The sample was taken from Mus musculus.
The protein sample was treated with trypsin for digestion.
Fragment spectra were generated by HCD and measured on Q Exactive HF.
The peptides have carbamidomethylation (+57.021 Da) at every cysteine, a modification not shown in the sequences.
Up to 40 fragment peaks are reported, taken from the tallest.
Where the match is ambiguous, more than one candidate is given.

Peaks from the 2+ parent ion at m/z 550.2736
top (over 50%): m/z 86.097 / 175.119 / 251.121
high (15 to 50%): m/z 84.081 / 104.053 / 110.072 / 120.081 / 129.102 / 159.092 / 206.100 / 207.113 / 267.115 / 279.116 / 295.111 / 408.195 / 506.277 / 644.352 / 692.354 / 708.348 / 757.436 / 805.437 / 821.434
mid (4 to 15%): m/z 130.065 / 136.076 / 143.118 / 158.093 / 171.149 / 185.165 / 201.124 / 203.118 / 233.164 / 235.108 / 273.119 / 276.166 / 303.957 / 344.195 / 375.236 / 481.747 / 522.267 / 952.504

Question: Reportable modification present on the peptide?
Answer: Yes. Modification list: oxidation on M1.

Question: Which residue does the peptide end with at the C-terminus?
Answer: Arginine [R].

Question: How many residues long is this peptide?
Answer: It has 8 residues.

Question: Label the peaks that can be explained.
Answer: 86.10 is Imm-L/I; 104.05 is Imm-M; 120.08 is Imm-F; 158.09 is y1-NH3; 159.09 is Imm-W; 175.12 is y1; 201.12 is int(VT); 267.12 is a2; 276.17 is y2; 295.11 is b2; 344.20 is b3-CH4SO; 375.24 is y3; 408.20 is b3; 506.28 is y4; 692.35 is y5; 805.44 is y6; 952.50 is y7

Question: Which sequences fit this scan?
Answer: M[Oxidation]FLWMVTR
P(correct): 0.99

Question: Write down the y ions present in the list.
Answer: y1, y2, y3, y4, y5, y6 and y7.

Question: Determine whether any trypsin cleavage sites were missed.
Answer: Zero missed sites.

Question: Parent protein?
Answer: Myosin-2 (Myh2, G3UW82), residues 438 to 445; it is shared, with other genes numbering 4.

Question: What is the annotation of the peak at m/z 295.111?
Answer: Peak at m/z 295.111, assigned b2: the first 2 residues (MF), charge 1+.